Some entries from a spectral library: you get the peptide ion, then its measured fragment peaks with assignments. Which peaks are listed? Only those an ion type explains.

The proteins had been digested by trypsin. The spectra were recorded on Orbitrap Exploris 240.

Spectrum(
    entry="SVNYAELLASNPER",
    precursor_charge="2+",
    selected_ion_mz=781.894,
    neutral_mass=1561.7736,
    ms2={
    159.113: (50, "a2+"),
    175.119: (26, "y1+"),
    187.107: (23, "b2+"),
    201.087: (9, "int(AE)"),
    214.120: (7, "int(VN)"),
    250.118: (34, "int(NY-CO)"),
    278.114: (21, "int(NY)"),
    301.151: (53, "b3+"),
    349.151: (14, "int(NYA)"),
    364.151: (11, "int(YAE)"),
    384.188: (18, "y3-NH3+"),
    401.214: (30, "y3+"),
    436.219: (10, "a4+"),
    446.205: (6, "b4-H2O+"),
    464.216: (11, "b4+"),
    478.193: (9, "int(NYAE)"),
    515.258: (20, "y4+"),
    517.241: (11, "b5-H2O+"),
    535.252: (6, "b5+"),
    602.289: (55, "y5+"),
    673.326: (98, "y6+"),
    759.368: (7, "b7-H2O+"),
    768.403: (7, "y7-H2O+"),
    786.410: (100, "y7+"),
    872.448: (6, "b8-H2O+"),
    899.496: (65, "y8+"),
    1028.538: (90, "y9+"),
    1099.574: (93, "y10+"),
    1262.641: (30, "y11+"),
    1376.686: (30, "y12+")
}
)
Est. probability: 0.99